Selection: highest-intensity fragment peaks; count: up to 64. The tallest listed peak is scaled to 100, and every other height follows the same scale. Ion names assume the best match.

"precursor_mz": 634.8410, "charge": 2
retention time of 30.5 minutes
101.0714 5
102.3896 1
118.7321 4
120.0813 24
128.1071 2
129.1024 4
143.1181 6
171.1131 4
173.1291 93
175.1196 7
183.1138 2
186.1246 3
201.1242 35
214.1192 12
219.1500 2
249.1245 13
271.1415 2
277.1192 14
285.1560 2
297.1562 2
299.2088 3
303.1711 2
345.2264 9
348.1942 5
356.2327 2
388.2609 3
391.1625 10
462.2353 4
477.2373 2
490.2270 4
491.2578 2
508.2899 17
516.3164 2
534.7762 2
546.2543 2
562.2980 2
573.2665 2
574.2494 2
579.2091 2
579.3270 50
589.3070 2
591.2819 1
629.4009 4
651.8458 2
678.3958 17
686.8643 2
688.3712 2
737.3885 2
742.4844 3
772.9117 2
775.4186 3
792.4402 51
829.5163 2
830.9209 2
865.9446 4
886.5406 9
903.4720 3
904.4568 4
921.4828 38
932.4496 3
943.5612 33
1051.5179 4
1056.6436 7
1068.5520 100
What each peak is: 175.1196 [y1], 345.2264 [y3], 508.2899 [y4], 579.3270 [y5], 678.3958 [y6], 792.4402 [y7], 921.4828 [y8], 1068.5520 [y9], 534.7762 [y9^2+], 201.1242 [b2], 348.1942 [b3], 477.2373 [b4], 591.2819 [b5], 562.2980 [y5-NH3], 775.4186 [y7-NH3], 903.4720 [y8-H2O], 904.4568 [y8-NH3], 1051.5179 [y9-NH3], 183.1138 [b2-H2O], 573.2665 [b5-H2O], 574.2494 [b5-NH3], 173.1291 [a2], 143.1181 [internal VA-CO], 171.1131 [internal VA], 186.1246 [internal NV-CO], 214.1192 [internal NV], 249.1245 [internal FE-CO], 277.1192 [internal FE], 285.1560 [internal NVA], 391.1625 [internal FEN], 120.0813 [immonium F]
Proposed sequence: TVFENVAYGLR (very strong, 99%)
Modifications: none
Chemical formula: C58H89N15O17
Mass error: +8.9 ppm
Bond coverage: 8 of 10
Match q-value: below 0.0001
Organism: Nitratidesulfovibrio vulgaris
Stretches of unproven order: T1-V2, G9-L10

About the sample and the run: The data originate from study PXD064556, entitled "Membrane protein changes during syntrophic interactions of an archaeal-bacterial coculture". Species listed for the study: Nitratidesulfovibrio vulgaris str. Hildenborough and Methanococcus maripaludis S2. Sample conditions: material: whole cells; medium: CCMA medium, anaerobic, 37 °C; time: stationary phase. The proteins had been digested by trypsin. Instrument and fragmentation method: Orbitrap Exploris 480, HCD.